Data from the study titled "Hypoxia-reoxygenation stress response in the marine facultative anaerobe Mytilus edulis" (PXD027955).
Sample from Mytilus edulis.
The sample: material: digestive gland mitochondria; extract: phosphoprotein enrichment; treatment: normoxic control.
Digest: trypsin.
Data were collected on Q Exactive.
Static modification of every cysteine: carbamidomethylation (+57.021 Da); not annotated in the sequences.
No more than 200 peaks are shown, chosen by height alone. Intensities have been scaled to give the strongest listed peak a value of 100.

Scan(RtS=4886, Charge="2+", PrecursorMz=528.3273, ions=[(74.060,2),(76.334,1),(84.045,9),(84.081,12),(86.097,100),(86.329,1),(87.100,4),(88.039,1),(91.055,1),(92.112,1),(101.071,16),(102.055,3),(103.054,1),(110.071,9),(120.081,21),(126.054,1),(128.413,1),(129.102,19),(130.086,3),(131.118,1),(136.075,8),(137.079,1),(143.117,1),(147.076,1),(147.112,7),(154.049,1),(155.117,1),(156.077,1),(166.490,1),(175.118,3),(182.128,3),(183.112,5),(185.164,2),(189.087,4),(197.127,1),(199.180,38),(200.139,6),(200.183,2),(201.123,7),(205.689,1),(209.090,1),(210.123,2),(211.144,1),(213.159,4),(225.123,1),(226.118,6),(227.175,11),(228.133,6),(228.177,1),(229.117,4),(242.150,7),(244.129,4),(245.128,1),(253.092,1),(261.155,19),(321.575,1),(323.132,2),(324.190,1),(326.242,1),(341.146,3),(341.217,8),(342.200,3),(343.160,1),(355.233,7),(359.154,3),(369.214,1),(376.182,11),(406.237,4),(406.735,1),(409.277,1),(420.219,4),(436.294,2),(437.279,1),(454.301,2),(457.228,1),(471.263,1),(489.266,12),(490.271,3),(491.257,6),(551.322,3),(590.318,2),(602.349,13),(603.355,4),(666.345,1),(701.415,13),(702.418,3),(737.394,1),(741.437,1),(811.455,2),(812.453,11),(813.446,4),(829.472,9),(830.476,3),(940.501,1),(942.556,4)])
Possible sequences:
1. ILQVLLDNK, probability 99%
Mods: none | Theoretical neutral mass: 1054.6386 Da | Matched intensity: 77% | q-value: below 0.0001 | Protein: Poly [ADP-ribose] polymerase (MEDL_43402, A0A8S3TGB5) | Protein positions: 553-561 | Species: Mytilus edulis
Ions assigned: [(84.045, "imm(Q-NH3)"), (84.081, "imm(K-NH3)"), (86.097, "imm(L/I)"), (87.100, "imm(L/I)+i"), (88.039, "imm(D)"), (101.071, "imm(Q)"), (129.102, "y1-H2O"), (130.086, "y1-NH3"), (147.112, "y1"), (185.164, "VL-CO internal"), (199.180, "a2"), (200.139, "QV-CO internal"), (200.183, "a2+i"), (201.123, "LD-CO internal"), (213.159, "VL internal"), (227.175, "b2"), (228.133, "QV internal"), (228.177, "b2+i"), (229.117, "LD internal"), (242.150, "LQ internal"), (244.129, "y2-NH3"), (261.155, "y2"), (326.242, "VLL internal"), (341.217, "LQV internal"), (342.200, "LLD internal"), (343.160, "LDN internal"), (355.233, "b3"), (359.154, "y3-NH3"), (376.182, "y3"), (406.237, "y7-H2O²⁺"), (406.735, "y7-H2O²⁺+i"), (436.294, "b4-H2O"), (437.279, "b4-NH3"), (454.301, "b4"), (489.266, "y4"), (490.271, "y4+i"), (602.349, "y5"), (603.355, "y5+i"), (701.415, "y6"), (702.418, "y6+i"), (812.453, "y7-NH3"), (829.472, "y7"), (830.476, "y7+i"), (942.556, "y8")]